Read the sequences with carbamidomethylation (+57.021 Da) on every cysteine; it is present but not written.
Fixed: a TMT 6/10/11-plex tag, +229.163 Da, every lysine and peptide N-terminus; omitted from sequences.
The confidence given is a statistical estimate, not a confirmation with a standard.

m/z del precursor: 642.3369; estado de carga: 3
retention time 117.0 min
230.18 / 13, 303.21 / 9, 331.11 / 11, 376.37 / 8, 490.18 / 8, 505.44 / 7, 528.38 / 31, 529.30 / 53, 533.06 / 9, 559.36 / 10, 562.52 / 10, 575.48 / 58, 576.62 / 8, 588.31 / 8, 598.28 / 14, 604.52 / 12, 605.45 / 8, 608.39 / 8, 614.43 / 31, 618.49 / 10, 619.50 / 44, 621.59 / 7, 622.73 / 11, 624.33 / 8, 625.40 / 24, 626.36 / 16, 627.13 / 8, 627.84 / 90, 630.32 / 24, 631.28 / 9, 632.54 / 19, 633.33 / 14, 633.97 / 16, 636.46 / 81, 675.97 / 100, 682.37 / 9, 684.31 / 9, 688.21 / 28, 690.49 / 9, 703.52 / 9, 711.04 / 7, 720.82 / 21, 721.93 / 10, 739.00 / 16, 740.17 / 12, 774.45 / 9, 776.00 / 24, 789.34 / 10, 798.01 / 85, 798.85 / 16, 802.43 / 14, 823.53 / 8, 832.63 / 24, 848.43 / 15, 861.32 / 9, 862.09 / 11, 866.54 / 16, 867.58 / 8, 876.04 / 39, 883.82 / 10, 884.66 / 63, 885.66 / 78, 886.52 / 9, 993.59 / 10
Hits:
1. TPMENIGLQDSLLSR with a sodium ion in place of a proton (+21.982 Da) (unlocalised) (weak, 40%)
Observed mass: 1923.989 Da
Fragment annotation: [(575.48, "y5"), (562.52, "y10++"), (619.50, "y11++"), (684.31, "y12++"), (798.01, "y14++"), (331.11, "b1"), (559.36, "b3"), (688.21, "b4"), (802.43, "b5"), (675.97, "b10++"), (776.00, "b12++"), (832.63, "b13++"), (876.04, "b14++"), (303.21, "a1"), (636.46, "prec-H2O+++"), (576.62, "y5 isotope")]

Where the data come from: Biological source: Homo sapiens. Peptides were generated by digestion with trypsin. Peptides were fragmented with CID and the spectra were recorded on Orbitrap Fusion Lumos. Fragment masses are of low resolution, good to about 0.5 m/z.